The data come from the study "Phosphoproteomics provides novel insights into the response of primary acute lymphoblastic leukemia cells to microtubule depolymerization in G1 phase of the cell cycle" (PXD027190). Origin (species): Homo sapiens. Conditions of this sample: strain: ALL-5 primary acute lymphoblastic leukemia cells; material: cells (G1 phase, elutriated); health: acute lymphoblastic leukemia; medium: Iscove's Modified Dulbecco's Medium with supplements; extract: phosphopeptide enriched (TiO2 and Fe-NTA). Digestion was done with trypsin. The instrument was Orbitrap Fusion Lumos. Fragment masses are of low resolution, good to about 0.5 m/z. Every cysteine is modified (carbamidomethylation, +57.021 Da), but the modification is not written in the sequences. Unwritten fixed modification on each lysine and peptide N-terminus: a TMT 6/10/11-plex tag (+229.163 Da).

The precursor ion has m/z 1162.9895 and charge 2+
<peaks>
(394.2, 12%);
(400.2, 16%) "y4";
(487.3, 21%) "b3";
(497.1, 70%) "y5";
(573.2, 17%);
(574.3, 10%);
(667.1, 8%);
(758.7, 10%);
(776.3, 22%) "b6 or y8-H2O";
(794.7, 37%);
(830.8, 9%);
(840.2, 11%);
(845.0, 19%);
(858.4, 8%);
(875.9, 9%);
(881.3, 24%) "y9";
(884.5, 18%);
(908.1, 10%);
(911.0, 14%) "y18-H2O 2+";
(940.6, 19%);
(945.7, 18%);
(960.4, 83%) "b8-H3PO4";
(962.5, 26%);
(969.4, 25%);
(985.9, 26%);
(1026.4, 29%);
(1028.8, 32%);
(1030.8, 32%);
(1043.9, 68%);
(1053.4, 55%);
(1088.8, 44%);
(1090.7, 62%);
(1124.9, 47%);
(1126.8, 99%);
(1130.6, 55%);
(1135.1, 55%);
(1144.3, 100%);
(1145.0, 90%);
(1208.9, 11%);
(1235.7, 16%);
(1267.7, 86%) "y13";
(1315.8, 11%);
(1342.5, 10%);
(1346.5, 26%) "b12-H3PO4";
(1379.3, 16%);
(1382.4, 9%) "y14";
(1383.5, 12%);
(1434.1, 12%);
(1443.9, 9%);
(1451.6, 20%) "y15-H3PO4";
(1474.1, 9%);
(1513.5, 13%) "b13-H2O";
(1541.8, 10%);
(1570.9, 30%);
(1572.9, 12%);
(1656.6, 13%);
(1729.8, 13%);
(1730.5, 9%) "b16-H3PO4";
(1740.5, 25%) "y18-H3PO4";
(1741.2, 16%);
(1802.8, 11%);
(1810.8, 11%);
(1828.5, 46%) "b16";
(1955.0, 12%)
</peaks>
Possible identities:
#1 AADSSDS(+79.97)DGAEESPAEPGAPR - 85%
#2 AADSS(+79.97)DSDGAEESPAEPGAPR - 10%
Localization is not certain.
PTMs: phosphorylation on S7
Chemical formula: C87[13C]4H143N25[15N]O43P
Theoretical neutral mass: 2323.9644 Da
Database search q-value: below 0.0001
Protein's organism: Homo sapiens
Observed mass: 2323.964 Da
Stretches of unproven order: A1-D3, S4-S7, G9-E12, S13-E16, G18-R21